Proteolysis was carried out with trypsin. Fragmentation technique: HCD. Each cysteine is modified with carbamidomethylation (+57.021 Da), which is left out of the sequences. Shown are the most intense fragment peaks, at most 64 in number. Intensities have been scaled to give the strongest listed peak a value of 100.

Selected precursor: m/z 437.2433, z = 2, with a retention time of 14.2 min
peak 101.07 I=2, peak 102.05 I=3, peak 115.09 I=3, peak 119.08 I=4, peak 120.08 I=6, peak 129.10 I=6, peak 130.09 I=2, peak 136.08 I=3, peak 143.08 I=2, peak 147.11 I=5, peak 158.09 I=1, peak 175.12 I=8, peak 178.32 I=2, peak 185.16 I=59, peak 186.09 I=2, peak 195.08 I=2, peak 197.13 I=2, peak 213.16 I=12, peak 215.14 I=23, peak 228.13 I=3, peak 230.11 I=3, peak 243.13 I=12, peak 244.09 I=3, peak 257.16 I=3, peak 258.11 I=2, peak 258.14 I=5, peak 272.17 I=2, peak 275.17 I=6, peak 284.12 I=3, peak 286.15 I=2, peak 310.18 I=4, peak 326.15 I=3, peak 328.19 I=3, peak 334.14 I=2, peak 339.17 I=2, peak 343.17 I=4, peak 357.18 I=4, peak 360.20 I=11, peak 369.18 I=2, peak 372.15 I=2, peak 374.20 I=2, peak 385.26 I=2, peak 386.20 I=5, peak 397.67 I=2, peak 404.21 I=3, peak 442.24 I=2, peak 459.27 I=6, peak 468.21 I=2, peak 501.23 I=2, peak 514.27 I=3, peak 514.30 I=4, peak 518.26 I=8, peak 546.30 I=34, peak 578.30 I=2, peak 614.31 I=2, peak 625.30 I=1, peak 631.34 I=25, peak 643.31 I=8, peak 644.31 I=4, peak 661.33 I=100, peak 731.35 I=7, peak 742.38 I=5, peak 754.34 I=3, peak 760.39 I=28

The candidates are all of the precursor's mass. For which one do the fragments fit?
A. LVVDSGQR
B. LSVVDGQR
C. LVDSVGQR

Answer: C (LVDSVGQR).

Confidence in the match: 99%
Fragment ions: 175.12: y1, 360.20: y3, 459.27: y4, 546.30: y5, 661.33: y6, 760.39: y7, 213.16: b2, 328.19: b3, 158.09: y1-NH3, 286.15: y2-NH3, 343.17: y3-NH3, 442.24: y4-NH3, 643.31: y6-H2O, 644.31: y6-NH3, 310.18: b3-H2O, 185.16: a2, 186.09: GQ internal, 101.07: immonium Q